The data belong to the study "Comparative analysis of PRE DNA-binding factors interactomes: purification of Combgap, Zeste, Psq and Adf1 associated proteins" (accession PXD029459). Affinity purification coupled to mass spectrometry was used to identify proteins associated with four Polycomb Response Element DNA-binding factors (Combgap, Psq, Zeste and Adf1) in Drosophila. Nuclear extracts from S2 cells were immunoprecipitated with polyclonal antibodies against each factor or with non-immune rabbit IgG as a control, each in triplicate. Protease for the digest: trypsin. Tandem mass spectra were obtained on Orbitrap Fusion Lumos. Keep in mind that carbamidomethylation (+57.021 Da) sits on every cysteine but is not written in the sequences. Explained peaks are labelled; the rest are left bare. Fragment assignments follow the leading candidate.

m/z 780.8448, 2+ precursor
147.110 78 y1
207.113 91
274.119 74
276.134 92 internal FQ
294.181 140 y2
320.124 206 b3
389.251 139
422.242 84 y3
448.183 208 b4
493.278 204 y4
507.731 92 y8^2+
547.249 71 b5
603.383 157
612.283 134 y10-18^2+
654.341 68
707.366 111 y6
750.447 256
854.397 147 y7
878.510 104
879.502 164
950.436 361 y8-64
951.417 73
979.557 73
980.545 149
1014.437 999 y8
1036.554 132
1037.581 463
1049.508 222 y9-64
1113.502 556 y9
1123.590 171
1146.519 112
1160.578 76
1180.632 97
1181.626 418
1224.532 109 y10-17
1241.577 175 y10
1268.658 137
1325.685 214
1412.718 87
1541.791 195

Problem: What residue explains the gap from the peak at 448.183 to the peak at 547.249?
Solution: A difference of 99.066 is observed; it matches valine (V), residue mass 99.068.

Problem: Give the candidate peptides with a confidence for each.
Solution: DGFQVCM(+15.99)DVAQFK
P(correct): 99%

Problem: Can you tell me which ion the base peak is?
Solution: The peak at m/z 1014.437 is the ion y8, which here means the last 8 residues (CMDVAQFK), charge 1+.